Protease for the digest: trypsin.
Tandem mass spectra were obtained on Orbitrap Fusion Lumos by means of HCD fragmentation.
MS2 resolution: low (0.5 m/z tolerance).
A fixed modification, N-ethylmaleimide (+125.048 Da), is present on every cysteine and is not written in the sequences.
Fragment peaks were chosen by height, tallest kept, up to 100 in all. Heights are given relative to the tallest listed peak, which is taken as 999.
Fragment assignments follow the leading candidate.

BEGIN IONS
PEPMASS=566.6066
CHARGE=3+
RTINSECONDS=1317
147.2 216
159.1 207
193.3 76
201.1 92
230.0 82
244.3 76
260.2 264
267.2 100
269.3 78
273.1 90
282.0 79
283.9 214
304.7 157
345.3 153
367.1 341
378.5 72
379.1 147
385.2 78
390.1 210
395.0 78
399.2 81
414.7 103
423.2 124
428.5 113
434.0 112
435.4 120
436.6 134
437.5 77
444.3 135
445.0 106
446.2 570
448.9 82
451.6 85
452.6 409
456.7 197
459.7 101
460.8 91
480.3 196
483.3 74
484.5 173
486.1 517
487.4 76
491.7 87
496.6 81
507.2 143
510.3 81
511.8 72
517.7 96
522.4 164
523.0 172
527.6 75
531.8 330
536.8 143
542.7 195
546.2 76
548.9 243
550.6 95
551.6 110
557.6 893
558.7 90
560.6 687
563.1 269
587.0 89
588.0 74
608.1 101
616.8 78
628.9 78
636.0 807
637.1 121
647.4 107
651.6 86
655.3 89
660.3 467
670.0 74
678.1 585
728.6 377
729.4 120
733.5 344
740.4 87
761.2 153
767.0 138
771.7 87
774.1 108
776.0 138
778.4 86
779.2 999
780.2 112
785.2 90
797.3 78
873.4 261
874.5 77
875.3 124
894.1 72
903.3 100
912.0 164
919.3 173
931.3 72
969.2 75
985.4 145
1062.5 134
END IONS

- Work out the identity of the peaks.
  282.0: y4++; 367.1: b8++; 379.1: b4+; 434.0: y3+; 483.3: y7++; 486.1: y12+++; 507.2: b6+; 531.8: y8++; 546.2: y4-NH3+; 560.6: precursor-H2O+++; 563.1: y4+; 636.0: b7+; 637.1: b7+ isotope; 660.3: y11++; 678.1: y5+; 728.6: y12++; 733.5: b8+; 761.2: y6-H2O+; 779.2: y6+; 780.2: y6+ isotope; 785.2: y13++; 919.3: b9+; 1062.5: y8+

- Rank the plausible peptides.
  1. AGIHGAEPWTDEMRK [99%]

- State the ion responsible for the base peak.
  m/z: 779.2 | Ion: y6+ | Description: the last 6 residues (TDEMRK), charge 1+

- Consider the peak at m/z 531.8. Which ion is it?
  At m/z 531.8: y8++, corresponding to the last 8 residues (PWTDEMRK), charge 2+.